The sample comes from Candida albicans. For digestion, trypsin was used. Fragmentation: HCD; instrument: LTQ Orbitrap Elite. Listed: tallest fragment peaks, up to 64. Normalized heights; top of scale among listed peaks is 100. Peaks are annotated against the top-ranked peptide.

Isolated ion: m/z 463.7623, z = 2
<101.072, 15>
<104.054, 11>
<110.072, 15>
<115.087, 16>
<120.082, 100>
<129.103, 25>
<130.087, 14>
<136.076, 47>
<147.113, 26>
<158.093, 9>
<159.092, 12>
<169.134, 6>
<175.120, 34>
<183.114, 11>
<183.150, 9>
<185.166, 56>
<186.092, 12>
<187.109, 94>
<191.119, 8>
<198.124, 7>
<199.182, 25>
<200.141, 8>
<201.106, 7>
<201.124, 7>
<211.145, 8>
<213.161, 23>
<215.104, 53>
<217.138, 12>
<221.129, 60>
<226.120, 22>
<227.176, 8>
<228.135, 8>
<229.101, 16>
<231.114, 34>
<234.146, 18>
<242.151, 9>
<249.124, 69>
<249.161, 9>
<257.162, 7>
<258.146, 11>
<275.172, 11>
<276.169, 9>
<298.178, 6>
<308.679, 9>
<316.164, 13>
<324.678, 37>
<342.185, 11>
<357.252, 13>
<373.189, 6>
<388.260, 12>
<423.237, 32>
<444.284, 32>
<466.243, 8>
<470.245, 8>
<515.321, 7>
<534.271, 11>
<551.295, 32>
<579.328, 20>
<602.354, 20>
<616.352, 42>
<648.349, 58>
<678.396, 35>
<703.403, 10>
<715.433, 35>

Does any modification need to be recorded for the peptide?
None.

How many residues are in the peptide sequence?
Its length is 7 residues.

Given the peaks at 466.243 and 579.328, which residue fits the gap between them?
Spacing 113.085 -> leucine or isoleucine (L/I), residue mass 113.084.

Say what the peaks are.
[(101.072, "imm Q"), (120.082, "imm F"), (136.076, "imm Y"), (158.093, "y1-NH3"), (175.120, "y1"), (221.129, "a2"), (231.114, "b2-H2O"), (249.124, "b2"), (466.243, "y3"), (579.328, "y4"), (678.396, "y5")]

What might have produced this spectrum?
1) TFVIQYR (99%)

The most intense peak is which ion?
The identity of the m/z 120.082 peak is imm F: the immonium ion of phenylalanine.

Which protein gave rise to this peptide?
Msu1p (MSU1, A0A1D8PI61), residues 731 to 737.

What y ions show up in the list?
y1, y3, y4 and y5.